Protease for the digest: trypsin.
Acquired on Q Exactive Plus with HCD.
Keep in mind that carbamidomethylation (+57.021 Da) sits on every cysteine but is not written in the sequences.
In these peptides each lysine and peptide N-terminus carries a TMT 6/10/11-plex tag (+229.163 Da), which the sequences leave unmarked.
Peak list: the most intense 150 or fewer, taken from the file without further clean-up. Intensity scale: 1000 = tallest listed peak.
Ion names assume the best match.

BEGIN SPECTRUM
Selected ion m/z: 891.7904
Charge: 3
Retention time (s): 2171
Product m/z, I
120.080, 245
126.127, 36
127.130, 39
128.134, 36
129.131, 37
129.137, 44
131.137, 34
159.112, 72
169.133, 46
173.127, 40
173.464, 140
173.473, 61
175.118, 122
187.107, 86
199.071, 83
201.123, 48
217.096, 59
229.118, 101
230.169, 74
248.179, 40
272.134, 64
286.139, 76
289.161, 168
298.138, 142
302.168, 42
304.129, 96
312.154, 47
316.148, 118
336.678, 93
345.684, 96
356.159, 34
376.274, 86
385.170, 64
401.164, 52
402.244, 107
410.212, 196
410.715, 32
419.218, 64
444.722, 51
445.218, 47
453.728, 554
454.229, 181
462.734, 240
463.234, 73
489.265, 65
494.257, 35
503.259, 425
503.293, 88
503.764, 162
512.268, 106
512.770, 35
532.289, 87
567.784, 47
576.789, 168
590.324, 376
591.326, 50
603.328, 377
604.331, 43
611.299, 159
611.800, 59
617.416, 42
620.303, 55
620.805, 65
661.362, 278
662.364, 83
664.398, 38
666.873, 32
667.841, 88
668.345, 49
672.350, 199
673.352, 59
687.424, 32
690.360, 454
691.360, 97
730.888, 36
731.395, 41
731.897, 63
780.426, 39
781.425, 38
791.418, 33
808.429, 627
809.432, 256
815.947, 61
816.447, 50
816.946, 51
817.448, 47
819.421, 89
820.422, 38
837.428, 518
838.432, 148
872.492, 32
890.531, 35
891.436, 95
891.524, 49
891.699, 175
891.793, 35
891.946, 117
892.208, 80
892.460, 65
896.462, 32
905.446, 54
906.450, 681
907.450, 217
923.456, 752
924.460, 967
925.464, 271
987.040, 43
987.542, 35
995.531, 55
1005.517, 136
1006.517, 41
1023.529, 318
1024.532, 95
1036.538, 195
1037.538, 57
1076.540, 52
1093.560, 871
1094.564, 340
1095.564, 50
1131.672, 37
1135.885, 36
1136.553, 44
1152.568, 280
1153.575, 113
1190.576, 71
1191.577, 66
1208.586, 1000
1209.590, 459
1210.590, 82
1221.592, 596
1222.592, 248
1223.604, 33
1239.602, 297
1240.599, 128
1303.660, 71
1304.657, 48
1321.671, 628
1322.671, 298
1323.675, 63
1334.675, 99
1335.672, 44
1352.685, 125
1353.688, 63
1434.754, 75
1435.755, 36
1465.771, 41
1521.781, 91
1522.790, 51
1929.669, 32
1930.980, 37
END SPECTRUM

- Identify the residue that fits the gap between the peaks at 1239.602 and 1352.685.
  Peak-to-peak difference 113.083; matches leucine or isoleucine (L/I), residue mass 113.084.

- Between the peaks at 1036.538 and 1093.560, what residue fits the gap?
  Measured gap 57.022 versus residue mass 57.021: a match to glycine (G).

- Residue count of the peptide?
  It contains 23 residues.

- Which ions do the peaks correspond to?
  y1 +R: 175.118
y2 +N: 289.161
y3 +I: 402.244
y4 +T: 503.293
y5 +S: 590.324
y6 +A: 661.362
y7 +F: 808.429
y8 +D: 923.456
y9 +L: 1036.538
y10 +G: 1093.560
y11 +D: 1208.586
y12 +I: 1321.671
y13 +L: 1434.754
y14 +S: 1521.781
b3 +STN: 532.289
b4 +A: 603.328
b5 +S: 690.360
b6 +F: 837.428
b7 +S: 924.460
b8 +V: 1023.529
b9 +E: 1152.568
b10 +S: 1239.602
b11 +L: 1352.685
b12 +I: 1465.771
y2-NH3: 272.134
y8-H2O: 905.446
y10-NH3: 1076.540
y11-H2O: 1190.576
y12-H2O: 1303.660
b5-H2O: 672.350
b6-H2O: 819.421
b7-H2O: 906.450
b8-H2O: 1005.517
b10-H2O: 1221.592
b11-H2O: 1334.675
a5: 662.364
a6: 809.432
a7: 896.462
a8: 995.531
prec^3: 891.793
internal-SV-CO: 159.112
internal-SL-CO: 173.127
internal-SV: 187.107
internal-SL: 201.123
internal-VE: 229.118
internal-IDG: 286.139
internal-SVE-H2O: 298.138
internal-STI: 302.168
internal-SVE: 316.148
internal-DGLD: 401.164
F immonium: 120.080
intact tag: 230.169
reporter: 126.127
reporter: 127.130
reporter: 128.134
reporter: 129.131
reporter: 129.137
reporter: 131.137
y5 13C: 591.326
b4 13C: 604.331
b5-H2O 13C: 673.352
b5 13C: 691.360
b6-H2O 13C: 820.422
b6 13C: 838.432
b7-H2O 13C: 907.450
b7 13C: 925.464
b8-H2O 13C: 1006.517
b8 13C: 1024.532
y9 13C: 1037.538
y10 13C: 1094.564
y10 13C2: 1095.564
b9 13C: 1153.575
y11-H2O 13C: 1191.577
y11 13C: 1209.590
y11 13C2: 1210.590
b10-H2O 13C: 1222.592
b10-H2O 13C2: 1223.604
b10 13C: 1240.599
y12-H2O 13C: 1304.657
y12 13C: 1322.671
y12 13C2: 1323.675
b11-H2O 13C: 1335.672
b11 13C: 1353.688
y13 13C: 1435.755
y14 13C: 1522.790

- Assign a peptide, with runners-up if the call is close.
  STNASFSVESLIDGLDFASTINR [0.99]

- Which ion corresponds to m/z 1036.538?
  Assignment for m/z 1036.538: y9, i.e. the last 9 residues (LDFASTINR), charge 1+.

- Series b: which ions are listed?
  b3, b4, b5, b6, b7, b8, b9, b10, b11 and b12.

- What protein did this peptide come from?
  Putative heat shock protein (CTHT_0008010, G0RZX9, Chaetomium thermophilum), residues 291 to 313.

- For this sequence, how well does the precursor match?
  Error in ppm: -0.1 (calculated m/z 891.7905).